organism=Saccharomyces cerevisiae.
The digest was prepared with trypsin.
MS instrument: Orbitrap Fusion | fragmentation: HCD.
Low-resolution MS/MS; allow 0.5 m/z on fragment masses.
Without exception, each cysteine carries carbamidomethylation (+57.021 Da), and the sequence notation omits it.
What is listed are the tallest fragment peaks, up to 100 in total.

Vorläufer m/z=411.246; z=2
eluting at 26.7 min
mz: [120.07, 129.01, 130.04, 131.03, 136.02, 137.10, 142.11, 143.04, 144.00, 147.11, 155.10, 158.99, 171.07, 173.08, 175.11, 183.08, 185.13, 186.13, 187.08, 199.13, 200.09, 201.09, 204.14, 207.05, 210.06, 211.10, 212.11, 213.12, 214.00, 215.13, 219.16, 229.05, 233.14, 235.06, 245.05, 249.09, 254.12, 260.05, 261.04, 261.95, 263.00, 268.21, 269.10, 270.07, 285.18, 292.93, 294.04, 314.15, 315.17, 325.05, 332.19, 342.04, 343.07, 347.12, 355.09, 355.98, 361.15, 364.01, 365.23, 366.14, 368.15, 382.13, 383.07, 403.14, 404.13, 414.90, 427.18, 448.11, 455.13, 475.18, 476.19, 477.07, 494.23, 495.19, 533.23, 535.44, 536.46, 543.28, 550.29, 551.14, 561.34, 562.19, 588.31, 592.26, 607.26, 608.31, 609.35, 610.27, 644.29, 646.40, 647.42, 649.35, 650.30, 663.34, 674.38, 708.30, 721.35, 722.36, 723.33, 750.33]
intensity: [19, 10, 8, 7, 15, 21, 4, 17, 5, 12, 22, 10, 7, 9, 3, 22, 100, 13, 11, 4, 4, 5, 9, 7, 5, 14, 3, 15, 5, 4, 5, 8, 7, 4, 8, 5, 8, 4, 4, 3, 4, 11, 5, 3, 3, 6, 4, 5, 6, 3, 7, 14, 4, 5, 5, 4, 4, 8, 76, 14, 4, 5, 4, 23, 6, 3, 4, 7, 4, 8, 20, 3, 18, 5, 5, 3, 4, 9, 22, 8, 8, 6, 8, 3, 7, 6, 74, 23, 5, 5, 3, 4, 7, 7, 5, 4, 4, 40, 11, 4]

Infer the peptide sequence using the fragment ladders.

Precursor neutral mass is 820.477 Da (m/z 411.246, charge state 2+).

For the y series, read from the C-terminus and start from water plus a proton (19.018):
y(n) 155.10: +136.08 = residues not identified by this step
y(n) 268.21: +113.11 = L/I
y(n) 365.23: +97.02 = P
y(n) 494.23: +129.00 = E
y(n) 609.35: +115.12 = D
y(n) 722.36: +113.01 = L/I
Spacing between the final y ion and MH+: 99.12 = V

Reading, N- to C-terminus: VLDEPL[136.08] (unresolved stretches are given as masses). L stands for leucine or isoleucine, which have the same mass.

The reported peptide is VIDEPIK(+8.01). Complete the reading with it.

136.08 Da is K(+8.01), whose residues add up to 136.109.
Total: 820.479 Da calculated, 820.477 Da from the precursor.

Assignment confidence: 99%
Fragment assignments:
y1-H2O	137.10
y1	155.10
a2	185.13
b2	213.12
y2	268.21
y3	365.23
y3 13C	366.14
y4	494.23
y4 13C	495.19
y5-NH3	592.26
y5	609.35
y5 13C	610.27
b6-H2O	649.35
y6	722.36
y6 13C	723.33